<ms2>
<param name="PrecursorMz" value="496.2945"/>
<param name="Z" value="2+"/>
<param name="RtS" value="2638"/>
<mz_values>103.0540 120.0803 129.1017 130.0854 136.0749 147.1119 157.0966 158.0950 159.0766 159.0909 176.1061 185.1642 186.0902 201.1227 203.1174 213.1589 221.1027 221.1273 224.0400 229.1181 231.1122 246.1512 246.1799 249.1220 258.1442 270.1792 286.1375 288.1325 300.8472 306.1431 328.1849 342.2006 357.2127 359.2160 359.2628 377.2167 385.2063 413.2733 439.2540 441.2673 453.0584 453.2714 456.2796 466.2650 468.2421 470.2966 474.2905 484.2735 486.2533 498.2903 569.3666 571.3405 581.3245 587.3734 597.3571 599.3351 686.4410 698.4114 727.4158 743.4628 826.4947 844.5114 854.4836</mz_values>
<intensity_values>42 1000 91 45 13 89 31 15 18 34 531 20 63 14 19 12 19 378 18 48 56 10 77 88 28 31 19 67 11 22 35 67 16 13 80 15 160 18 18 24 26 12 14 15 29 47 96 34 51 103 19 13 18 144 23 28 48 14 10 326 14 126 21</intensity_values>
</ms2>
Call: FTGVIDLVK (prob. 99%)
Error: -0.5 ppm
Share of listed intensity explained: 71%
Bond coverage: 8 of 8
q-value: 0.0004
Matched peaks: 120.0803 = F immonium, 221.1273 = a2, 743.4628 = y7, 385.2063 = GVID internal, 587.3734 = y5, 844.5114 = y8, 474.2905 = y4, 129.1017 = y1-H2O, 147.1119 = y1, 249.1220 = b2, 359.2628 = y3, 246.1799 = y2, 288.1325 = b3-H2O, 342.2006 = IDL internal, 231.1122 = b2-H2O, 229.1181 = ID internal, 686.4410 = y6, 130.0854 = y1-NH3, 328.1849 = VID internal, 157.0966 = GV internal, 270.1792 = GVI internal, 258.1442 = TGV internal, 441.2673 = VIDL internal, 306.1431 = b3, 185.1642 = VI-CO internal, 569.3666 = y5-H2O, 159.0766 = TG internal, 456.2796 = y4-H2O, 201.1227 = ID-CO internal, 826.4947 = y8-H2O, 213.1589 = VI internal

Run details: Proteins were digested with trypsin. Data were collected on Q Exactive HF.